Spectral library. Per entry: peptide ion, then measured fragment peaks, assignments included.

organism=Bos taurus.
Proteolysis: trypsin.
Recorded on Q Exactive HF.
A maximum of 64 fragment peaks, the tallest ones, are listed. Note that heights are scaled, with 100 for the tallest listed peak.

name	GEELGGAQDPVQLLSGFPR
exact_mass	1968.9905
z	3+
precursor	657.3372
 ProductMz     Height        Ion
--------------------------------
   136.076         19
   147.114         18
   159.077         14         a2
   175.119         30         y1
   187.071         60         b2
   197.128         25 internal PV
   199.179         16
   212.139         14
   212.969         45
   233.163         22
   255.145         24     y2-NH3
   316.114         40         b3
   325.186         17 internal PVQ
   476.260         44         y4
   563.293        100         y5
   676.375         57         y6
   789.461         38         y7
   793.372         17
   797.375         21
   836.078         14
   854.902         26
   917.515         38         y8
  1053.491         16        b11
  1113.635         24        y10
  1181.550         18        b12
//
Confidence: 99%

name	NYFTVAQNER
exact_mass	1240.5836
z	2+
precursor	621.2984
 ProductMz     Height        Ion
--------------------------------
    86.097         15
    88.040          8
   110.071          5
   120.081         35      Imm-F
   122.442          5
   124.135          4
   129.102          9
   136.076         29      Imm-Y
   146.060          7
   167.114          4
   175.119         26         y1
   187.145          7
   191.081          4
   212.955          8
   212.975         10
   212.995          5
   216.099          4 internal NE-CO
   220.033          4
   233.093         15
   244.093          5 internal NE
   249.125          5 internal FT
   250.119        100         a2
   260.104          6     b2-H2O
   278.113         29         b2
   300.073          5
   300.594          4
   303.559          8
   321.514          4
   407.171          7     b3-H2O
   418.205          8         y3
   425.182         25         b3
   473.735          6
   500.266         42
   508.222          5     b4-H2O
   546.264          6         y4
   560.276          7
   603.285          5
   604.284          7
   617.299         58         y5
   716.372         32         y6
   718.380          6
   768.364          5
   817.417         62         y7
   824.890          5
   902.474          9
   946.474          9     y8-H2O
   964.486         62         y8
   999.519          8
  1001.921          5
//
Confidence: 99%

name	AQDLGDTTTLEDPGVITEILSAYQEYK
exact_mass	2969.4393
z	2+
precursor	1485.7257
 ProductMz     Height        Ion
--------------------------------
   303.562          6
   310.176          9         y2
   315.130         19         b3
   400.216          4         a4
   401.170          7
   421.213          3     y3-H2O
   428.214          4         b4
   439.216          4         y3
   502.212          4
   529.225          4
   549.265          3     y4-H2O
   550.254          5     y4-NH3
   567.274          9         y4
   582.252          3     b6-H2O
   597.322          4 internal PGVITE
   600.260          7         b6
   651.315          4
   683.293          5     b7-H2O
   701.308          7         b7
   710.406          4
   730.338         23         y5
   784.339          6     b8-H2O
   801.374         14         y6
   802.358          8         b8
   823.497          3
   825.435          5
   851.399          5
   867.384          7
   885.389          8     b9-H2O
   888.406         41         y7
   903.400          5         b9
   922.436          6
   946.440          3
   954.461          4
   963.547          3
   980.468          6
   998.478         10    b10-H2O
  1001.491         24         y8
  1016.483          6        b10
  1114.578         15         y9
  1127.516          6    b11-H2O
  1145.537          7        b11
  1224.530          4
  1242.549          6    b12-H2O
  1243.608          8        y10
  1260.561         13        b12
  1344.670         28        y11
  1457.754         28        y12
  1513.716          4        b15
  1556.813          7        y13
  1613.829          9        y14
  1692.864          4    y15-H2O
  1710.891        100        y15
  1825.920         31        y16
  1826.890         15
  1954.973         25        y17
  2048.046          4
  2049.082          4
  2068.070         10        y18
  2069.040          6
  2169.110         10        y19
  2170.086          7        b21
  2270.136          7        y20
  2371.172          4        y21
//
Confidence: 99%

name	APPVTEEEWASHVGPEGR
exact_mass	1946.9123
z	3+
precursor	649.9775
 ProductMz     Height        Ion
--------------------------------
   136.075         27
   141.102         75         a2
   145.059          7
   147.113         23
   169.097         44         b2
   169.133         28
   173.128          9
   175.119         19         y1
   185.091         12
   197.128         11
   203.103         18
   212.963         14
   213.087          8
   215.137         33
   225.125          9
   226.118         16
   228.134         14
   231.097         23
   232.140         18         y2
   243.133         35
   262.140         22
   263.139         71
   266.152          9         b3
   274.104          9
   303.563         11
   350.170         13
   360.140          9 internal TEE
   446.259         12
   458.238          8         y4
   489.179          9 internal TEEE
   515.256         61         y5
   528.752         10
   594.284         10
   614.319         20         y6
   615.334         12
   626.298         55     y17^3+
   632.779          8
   640.314         52
   641.301         20
   751.382         17         y7
   782.365         10
   792.356         24     y14^2+
   792.854         29 y14^2+ isotope
   820.356         10
   838.404         22         y8
   839.421         14
   841.901         14     y15^2+
   842.392         13
   853.374         10
   881.918          9
   890.415        100     y16^2+
   909.443         25         y9
   942.410         34
  1055.496         11
  1067.520         12
  1077.104          8
  1095.528         18        y10
  1108.511          9
  1151.506         18
  1152.525         12
  1265.592          8
  1482.678          8        y13
//
Confidence: 99%